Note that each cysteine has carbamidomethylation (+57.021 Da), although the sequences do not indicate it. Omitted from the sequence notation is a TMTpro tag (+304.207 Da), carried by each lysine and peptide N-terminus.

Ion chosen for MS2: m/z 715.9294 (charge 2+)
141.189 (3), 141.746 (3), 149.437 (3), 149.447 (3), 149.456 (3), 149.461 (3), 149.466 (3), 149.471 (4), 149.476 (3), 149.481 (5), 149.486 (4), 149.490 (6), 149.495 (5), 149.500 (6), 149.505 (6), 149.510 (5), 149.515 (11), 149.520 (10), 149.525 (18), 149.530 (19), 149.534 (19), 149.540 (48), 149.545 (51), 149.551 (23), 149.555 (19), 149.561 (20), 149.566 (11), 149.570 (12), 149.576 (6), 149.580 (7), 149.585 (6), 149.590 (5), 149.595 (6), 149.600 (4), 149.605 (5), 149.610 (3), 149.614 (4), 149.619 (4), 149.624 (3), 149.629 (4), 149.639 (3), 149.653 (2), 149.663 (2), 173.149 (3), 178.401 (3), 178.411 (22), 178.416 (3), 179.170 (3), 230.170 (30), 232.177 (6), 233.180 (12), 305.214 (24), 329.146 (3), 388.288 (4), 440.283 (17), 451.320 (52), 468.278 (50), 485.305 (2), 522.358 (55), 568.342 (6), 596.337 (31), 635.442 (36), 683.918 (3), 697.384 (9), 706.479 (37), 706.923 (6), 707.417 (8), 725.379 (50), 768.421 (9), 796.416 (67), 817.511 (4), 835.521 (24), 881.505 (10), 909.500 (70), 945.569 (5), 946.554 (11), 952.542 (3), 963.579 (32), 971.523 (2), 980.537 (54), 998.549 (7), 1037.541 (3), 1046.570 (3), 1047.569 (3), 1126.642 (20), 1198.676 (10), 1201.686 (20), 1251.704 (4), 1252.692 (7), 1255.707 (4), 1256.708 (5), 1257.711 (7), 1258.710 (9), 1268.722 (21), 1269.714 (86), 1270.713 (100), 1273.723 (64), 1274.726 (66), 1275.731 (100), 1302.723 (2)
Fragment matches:
451.320 → y1 +K
522.358 → y2 +A
635.442 → y3 +L
706.479 → y4 +A
835.521 → y5 +E
963.579 → y6 +Q
468.278 → b1 +Y
596.337 → b2 +Q
725.379 → b3 +E
796.416 → b4 +A
909.500 → b5 +L
980.537 → b6 +A
817.511 → y5-H2O
945.569 → y6-H2O
946.554 → y6-NH3
440.283 → a1
568.342 → a2
697.384 → a3
768.421 → a4
881.505 → a5
952.542 → a6
706.923 → precursor-H2O++
707.417 → precursor-NH3++
329.146 → int(QEA)
305.214 → intact tag
Best candidate: YQEALAK
Probability: 0.99
Chemical formula: C53[13C]14H109N11[15N]4O18; Precursor mass error: +1.1 ppm; Share of listed intensity explained: 40%; Bonds covered: 6 of 6; Taxon: Homo sapiens; Precursor neutral mass: 1429.844 Da

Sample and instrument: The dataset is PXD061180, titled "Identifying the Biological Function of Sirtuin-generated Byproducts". Sample species: Homo sapiens. Experimental condition: strain: HCT116; material: cell lysate; extract: soluble fraction after 48-58 °C heat gradient; multiplexed treatments: water control, O-acetyl-ADP-ribose, ADP-ribose, nicotinamide, NAD, AMP (1 mM each). The protease used was trypsin. Instrument used: Orbitrap Fusion Lumos. Fragmentation used: HCD.